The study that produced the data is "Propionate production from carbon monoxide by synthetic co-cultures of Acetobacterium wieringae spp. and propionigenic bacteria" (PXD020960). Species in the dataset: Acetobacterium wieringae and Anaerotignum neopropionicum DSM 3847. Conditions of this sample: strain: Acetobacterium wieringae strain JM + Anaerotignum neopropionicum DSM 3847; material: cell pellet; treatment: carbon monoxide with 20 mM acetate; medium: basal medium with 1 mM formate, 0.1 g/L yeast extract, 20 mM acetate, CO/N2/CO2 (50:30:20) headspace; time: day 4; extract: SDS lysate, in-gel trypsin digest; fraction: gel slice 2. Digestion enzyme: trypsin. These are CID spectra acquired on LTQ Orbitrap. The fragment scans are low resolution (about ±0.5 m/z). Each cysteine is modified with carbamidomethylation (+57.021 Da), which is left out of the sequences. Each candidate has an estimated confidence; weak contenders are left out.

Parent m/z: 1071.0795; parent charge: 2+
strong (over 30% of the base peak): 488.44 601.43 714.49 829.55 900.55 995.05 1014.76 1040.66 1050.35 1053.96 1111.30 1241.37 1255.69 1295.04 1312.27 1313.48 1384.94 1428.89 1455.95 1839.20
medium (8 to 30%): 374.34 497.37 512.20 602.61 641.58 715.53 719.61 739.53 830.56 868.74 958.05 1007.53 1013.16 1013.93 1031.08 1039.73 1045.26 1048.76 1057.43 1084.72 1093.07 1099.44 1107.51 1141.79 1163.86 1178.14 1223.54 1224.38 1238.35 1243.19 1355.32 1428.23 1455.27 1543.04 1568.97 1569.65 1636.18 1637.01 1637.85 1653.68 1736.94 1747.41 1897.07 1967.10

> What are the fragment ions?
374.34 = y4+ | 488.44 = y5+ | 601.43 = y6+ | 714.49 = y7+ | 829.55 = y8+ | 900.55 = y9+ | 1084.72 = y11+ | 1141.79 = y12+ | 1255.69 = y13+ | 1384.94 = y14+ | 1455.95 = y15+ | 1568.97 = y16+ | 1057.43 = b10+ | 1839.20 = b18+ | 1967.10 = b20+ | 719.61 = y15-H2O++ | 1897.07 = y19-NH3+ | 739.53 = b7-H2O+ | 1039.73 = b10-H2O+ | 715.53 = y7+ iso1 | 830.56 = y8+ iso1

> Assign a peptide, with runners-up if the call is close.
  QVLTMLAENGALADLLNAGAR, 99%

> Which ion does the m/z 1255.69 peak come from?
For m/z 1255.69, the assignment is y13+: the last 13 residues (NGALADLLNAGAR), charge 1+.

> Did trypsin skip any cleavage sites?
None were missed.

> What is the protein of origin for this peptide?
Aconitate hydratase (LNN31_01775, A0ABY6HFN5, Acetobacterium wieringae), residues 331 to 351 (not unique: other genes encoding it, 2).

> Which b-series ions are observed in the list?
b10, b18 and b20.